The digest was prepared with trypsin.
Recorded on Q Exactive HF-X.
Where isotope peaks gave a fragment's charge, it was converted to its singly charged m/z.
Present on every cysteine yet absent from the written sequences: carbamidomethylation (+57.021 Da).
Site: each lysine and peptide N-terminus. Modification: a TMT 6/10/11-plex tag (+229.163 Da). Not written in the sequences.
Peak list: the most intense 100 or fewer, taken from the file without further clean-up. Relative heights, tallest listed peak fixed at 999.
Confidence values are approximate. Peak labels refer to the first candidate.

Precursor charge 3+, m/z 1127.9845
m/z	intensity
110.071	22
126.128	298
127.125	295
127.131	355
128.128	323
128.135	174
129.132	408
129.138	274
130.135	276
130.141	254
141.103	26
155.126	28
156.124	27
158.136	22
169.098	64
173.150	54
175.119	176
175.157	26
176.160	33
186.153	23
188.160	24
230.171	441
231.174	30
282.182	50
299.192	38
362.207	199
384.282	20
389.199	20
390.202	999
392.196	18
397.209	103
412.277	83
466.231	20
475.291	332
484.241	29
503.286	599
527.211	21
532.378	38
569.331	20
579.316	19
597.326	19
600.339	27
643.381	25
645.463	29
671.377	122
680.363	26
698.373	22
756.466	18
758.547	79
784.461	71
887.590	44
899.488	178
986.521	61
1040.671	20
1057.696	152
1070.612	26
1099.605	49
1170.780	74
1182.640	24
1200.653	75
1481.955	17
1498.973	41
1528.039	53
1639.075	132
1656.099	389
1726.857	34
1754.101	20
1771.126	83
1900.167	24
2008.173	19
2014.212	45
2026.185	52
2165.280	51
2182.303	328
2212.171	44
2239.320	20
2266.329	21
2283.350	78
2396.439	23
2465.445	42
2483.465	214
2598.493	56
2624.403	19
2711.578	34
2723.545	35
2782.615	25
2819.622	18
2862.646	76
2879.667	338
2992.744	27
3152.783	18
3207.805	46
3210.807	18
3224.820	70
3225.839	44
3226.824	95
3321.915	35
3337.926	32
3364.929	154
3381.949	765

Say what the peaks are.
175.119 -> y1; 532.378 -> y2; 645.463 -> y3; 758.547 -> y4; 887.590 -> y5; 1057.696 -> y7; 1170.780 -> y8; 1528.039 -> y9; 1656.099 -> y10; 1771.126 -> y11; 1900.167 -> y12; 2014.212 -> y13; 2182.303 -> y15; 2283.350 -> y16; 2396.439 -> y17; 2483.465 -> y18; 2598.493 -> y19; 2711.578 -> y20; 2782.615 -> y21; 2879.667 -> y22; 2992.744 -> y23; 390.202 -> b1; 503.286 -> b2; 600.339 -> b3; 671.377 -> b4; 784.461 -> b5; 899.488 -> b6; 986.521 -> b7; 1099.605 -> b8; 1200.653 -> b9; 1726.857 -> b14; 2212.171 -> b16; 2624.403 -> b20; 1040.671 -> y7-NH3; 1639.075 -> y10-NH3; 1754.101 -> y11-NH3; 2165.280 -> y15-NH3; 2266.329 -> y16-NH3; 2465.445 -> y18-H2O; 2862.646 -> y22-NH3; 1182.640 -> b9-H2O; 362.207 -> a1; 475.291 -> a2; 643.381 -> a4; 756.466 -> a5; 3381.949 -> prec; 141.103 -> internal-PA-CO; 169.098 -> internal-PA; 282.182 -> internal-IPA; 397.209 -> internal-PALD; 484.241 -> internal-PALDS; 527.211 -> internal-PANED; 597.326 -> internal-PALDSL; 230.171 -> intact tag; 126.128 -> reporter; 127.125 -> reporter; 127.131 -> reporter; 128.128 -> reporter; 128.135 -> reporter; 129.132 -> reporter; 129.138 -> reporter; 130.135 -> reporter; 130.141 -> reporter; 231.174 -> intact tag iso1

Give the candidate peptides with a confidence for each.
1. CIPALDSLTPANEDQKIGIEIIKR | very strong

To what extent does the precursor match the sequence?
The calculated m/z is 1127.9843, so the error is +0.2 ppm.